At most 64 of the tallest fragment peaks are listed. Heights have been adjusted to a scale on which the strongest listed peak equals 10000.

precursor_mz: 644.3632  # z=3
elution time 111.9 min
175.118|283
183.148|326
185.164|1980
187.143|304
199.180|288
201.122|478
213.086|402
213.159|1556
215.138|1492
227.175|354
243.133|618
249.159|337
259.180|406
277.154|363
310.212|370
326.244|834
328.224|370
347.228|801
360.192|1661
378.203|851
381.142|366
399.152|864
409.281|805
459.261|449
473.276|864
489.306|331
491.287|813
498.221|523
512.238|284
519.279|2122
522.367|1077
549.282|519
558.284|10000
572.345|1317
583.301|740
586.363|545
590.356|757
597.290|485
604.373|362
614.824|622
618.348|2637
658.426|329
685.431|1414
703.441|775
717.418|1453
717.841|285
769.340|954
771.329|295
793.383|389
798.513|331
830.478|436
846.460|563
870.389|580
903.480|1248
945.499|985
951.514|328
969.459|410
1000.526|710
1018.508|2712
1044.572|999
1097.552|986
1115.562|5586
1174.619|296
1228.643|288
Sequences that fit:
1) LVLYTILPNGEVVGDTVK via the M+1 peak 90%
Molecular formula: C89H148N20O27
Calculated mass: 1929.0823 Da
Intensity explained: 38%
Precursor neutral mass: 1930.068 Da (M+1 peak)
Peaks accounted for: 185.164 [a2], 213.159 [b2], 310.212 [TIL-H2O internal], 326.244 [b3], 328.224 [TIL internal], 347.228 [y3], 360.192 [LYT-H2O internal], 378.203 [LYT internal], 489.306 [b4], 491.287 [LYTI internal], 519.279 [y5], 549.282 [y11-NH3^2+], 572.345 [b5-H2O], 590.356 [b5], 618.348 [y6], 685.431 [b6-H2O], 703.441 [b6], 717.418 [y7], 798.513 [b7-H2O], 846.460 [y8], 903.480 [y9], 1097.552 [y11-NH3]

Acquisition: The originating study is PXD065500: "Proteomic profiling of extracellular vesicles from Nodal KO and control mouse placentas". The sample was prepared from Mus musculus. Experimental condition: material: placental extracellular vesicles; time: embryonic day 10.5; extract: size exclusion chromatography EVs, gel band. Digestion was done with trypsin. For these measurements the instrument was Orbitrap Fusion.